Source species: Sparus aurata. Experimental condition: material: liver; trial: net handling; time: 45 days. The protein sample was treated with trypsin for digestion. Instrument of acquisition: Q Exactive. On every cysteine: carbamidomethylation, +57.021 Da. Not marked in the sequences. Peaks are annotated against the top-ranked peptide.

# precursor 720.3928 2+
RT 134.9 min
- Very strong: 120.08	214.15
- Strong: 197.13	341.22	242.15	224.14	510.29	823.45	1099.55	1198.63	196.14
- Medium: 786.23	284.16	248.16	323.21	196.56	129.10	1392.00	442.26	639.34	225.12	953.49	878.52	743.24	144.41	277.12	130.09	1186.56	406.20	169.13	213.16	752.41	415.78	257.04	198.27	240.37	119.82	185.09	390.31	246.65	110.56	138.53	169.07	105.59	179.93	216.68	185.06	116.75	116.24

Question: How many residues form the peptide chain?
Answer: A total of 12 residues.

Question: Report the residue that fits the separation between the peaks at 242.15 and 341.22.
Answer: A residue mass of 99.07, that of valine (V), matches the observed gap of 99.07.

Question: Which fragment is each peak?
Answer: 248.16 (y2) | 510.29 (y4) | 639.34 (y5) | 752.41 (y6) | 823.45 (y7) | 1099.55 (y9) | 1198.63 (y10) | 242.15 (b2) | 341.22 (b3) | 129.10 (y1-18) | 130.09 (y1-17) | 224.14 (b2-18) | 225.12 (b2-17) | 323.21 (b3-18) | 214.15 (a2) | 213.16 (internal LV) | 277.12 (internal FE) | 406.20 (internal LEY) | 120.08 (F immonium)

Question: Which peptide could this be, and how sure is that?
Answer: QLVFEALEYVTK
Confidence: 0.99

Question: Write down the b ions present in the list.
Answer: b2 and b3.

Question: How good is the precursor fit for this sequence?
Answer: Computed m/z 720.3927, giving +0.2 ppm error.

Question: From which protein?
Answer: Regulator of microtubule dynamics protein 1 (rmdn1, A0A671Z1W6), residues 134 to 145.

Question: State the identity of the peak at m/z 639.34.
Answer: For m/z 639.34, the assignment is y5: the last 5 residues (EYVTK), charge 1+.